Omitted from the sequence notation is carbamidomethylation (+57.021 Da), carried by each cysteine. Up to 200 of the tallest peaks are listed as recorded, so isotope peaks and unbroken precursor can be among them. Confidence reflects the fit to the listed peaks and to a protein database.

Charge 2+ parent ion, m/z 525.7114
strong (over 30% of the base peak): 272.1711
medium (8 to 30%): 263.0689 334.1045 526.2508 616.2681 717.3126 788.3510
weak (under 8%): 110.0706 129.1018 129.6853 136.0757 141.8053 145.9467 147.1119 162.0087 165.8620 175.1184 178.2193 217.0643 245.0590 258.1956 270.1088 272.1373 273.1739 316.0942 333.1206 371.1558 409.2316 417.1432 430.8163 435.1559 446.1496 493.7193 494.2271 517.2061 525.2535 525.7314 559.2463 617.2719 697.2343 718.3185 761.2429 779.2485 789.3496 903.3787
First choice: M[+15.9949]N[+0.9840]ATGGDDPR
Conf.: near certain
Elemental formula: C39H63N13O19S | Calculated monoisotopic mass: 1049.4084 Da | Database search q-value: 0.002 | Measured neutral mass: 1049.408 Da
Ions assigned: 175.1184 [y1+] | 245.0590 [b2-H2O+] | 263.0689 [b2+] | 270.1088 [b3-CH4SO+] | 272.1711 [y2+] | 273.1739 [y2+ iso1] | 316.0942 [b3-H2O+] | 334.1045 [b3+] | 371.1558 [b4-CH4SO+] | 417.1432 [b4-H2O+] | 435.1559 [b4+] | 559.2463 [y5+] | 616.2681 [y6+] | 617.2719 [y6+ iso1] | 717.3126 [y7+] | 718.3185 [y7+ iso1] | 761.2429 [b8-H2O+] | 779.2485 [b8+] | 788.3510 [y8+] | 789.3496 [y8+ iso1] | 903.3787 [y9+]

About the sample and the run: Mass spectrometer Orbitrap Fusion ETD, fragmentation HCD. These are synthetic peptides, not a digest.